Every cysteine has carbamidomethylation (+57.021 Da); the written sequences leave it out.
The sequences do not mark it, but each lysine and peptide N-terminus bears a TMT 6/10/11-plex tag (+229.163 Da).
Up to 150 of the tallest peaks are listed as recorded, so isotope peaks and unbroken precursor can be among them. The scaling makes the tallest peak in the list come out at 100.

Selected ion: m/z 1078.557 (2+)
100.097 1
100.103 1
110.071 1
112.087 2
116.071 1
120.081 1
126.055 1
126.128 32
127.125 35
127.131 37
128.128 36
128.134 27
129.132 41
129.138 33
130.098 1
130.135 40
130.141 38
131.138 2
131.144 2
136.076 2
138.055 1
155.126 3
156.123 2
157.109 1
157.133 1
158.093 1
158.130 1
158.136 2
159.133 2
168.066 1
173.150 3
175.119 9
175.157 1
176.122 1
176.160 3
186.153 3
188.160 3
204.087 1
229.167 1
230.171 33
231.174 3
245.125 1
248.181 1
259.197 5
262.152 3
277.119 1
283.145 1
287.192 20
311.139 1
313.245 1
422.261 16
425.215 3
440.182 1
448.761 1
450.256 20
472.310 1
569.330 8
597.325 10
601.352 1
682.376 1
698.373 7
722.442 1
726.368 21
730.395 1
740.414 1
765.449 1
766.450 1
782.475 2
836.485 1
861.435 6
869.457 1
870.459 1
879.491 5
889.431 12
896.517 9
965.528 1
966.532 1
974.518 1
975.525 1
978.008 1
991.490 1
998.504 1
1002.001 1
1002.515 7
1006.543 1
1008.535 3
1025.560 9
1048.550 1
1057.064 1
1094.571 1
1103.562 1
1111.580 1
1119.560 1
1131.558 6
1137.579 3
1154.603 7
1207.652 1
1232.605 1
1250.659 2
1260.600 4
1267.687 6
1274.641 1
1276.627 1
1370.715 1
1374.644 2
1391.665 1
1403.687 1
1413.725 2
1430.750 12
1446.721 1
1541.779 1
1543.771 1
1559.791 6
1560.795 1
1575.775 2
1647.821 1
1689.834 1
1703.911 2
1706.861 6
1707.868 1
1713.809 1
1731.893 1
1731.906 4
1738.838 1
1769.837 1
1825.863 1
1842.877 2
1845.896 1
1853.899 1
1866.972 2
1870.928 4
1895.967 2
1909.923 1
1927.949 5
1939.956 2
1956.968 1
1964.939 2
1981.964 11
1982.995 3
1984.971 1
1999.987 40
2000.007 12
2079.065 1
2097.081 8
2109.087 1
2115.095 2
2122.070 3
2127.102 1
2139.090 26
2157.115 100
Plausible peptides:
1) GYFEYIEENKYSR (99%)
Chemical formula: C94[13C]8H148N20[15N]2O29
Calculated mass: 2155.0992 Da
Taxon: Homo sapiens
Order not shown by the fragments: none
Assigned peaks:
175.119 → y1
262.152 → y2
425.215 → y3
782.475 → y4
896.517 → y5
1025.560 → y6
1154.603 → y7
1267.687 → y8
1430.750 → y9
1559.791 → y10
1706.861 → y11
287.192 → b1
450.256 → b2
597.325 → b3
726.368 → b4
889.431 → b5
1002.515 → b6
1131.558 → b7
1260.600 → b8
1374.644 → b9
1731.906 → b10
157.109 → y1-H2O
158.093 → y1-NH3
245.125 → y2-NH3
765.449 → y4-NH3
879.491 → y5-NH3
1008.535 → y6-NH3
1137.579 → y7-NH3
1250.659 → y8-NH3
1413.725 → y9-NH3
1541.779 → y10-H2O
1689.834 → y11-NH3
259.197 → a1
422.261 → a2
569.330 → a3
698.373 → a4
861.435 → a5
974.518 → a6
1103.562 → a7
1232.605 → a8
1703.911 → a10
277.119 → internal FE
283.145 → internal YF-CO
311.139 → internal YF
440.182 → internal YFE
472.310 → internal NK
601.352 → internal ENK
730.395 → internal EENK
112.087 → Imm-R-NH3
120.081 → Imm-F
136.076 → Imm-Y
230.171 → whole tag
126.128 → reporter ion
127.125 → reporter ion
127.131 → reporter ion
128.128 → reporter ion
128.134 → reporter ion
129.132 → reporter ion
129.138 → reporter ion
130.135 → reporter ion
130.141 → reporter ion
131.138 → reporter ion
131.144 → reporter ion
176.122 → y1 13C
231.174 → whole tag 13C
1560.795 → y10 13C
1707.868 → y11 13C

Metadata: Origin (species): Homo sapiens. Recorded for this sample: strain: iPSC line with NKX2-1 GFP and SFTPC tdTomato reporters; material: iPSC-derived alveolar epithelial type 2 cells; genotype: doxycycline-inducible KRAS G12D in AAVS1; extract: whole proteome; tmt mix: doxycycline vs vehicle. Enzymatic digestion was performed using trypsin. Recorded on Q Exactive HF-X. Multiply charged fragments may be listed at their singly charged m/z, since the data were charge-deconvoluted.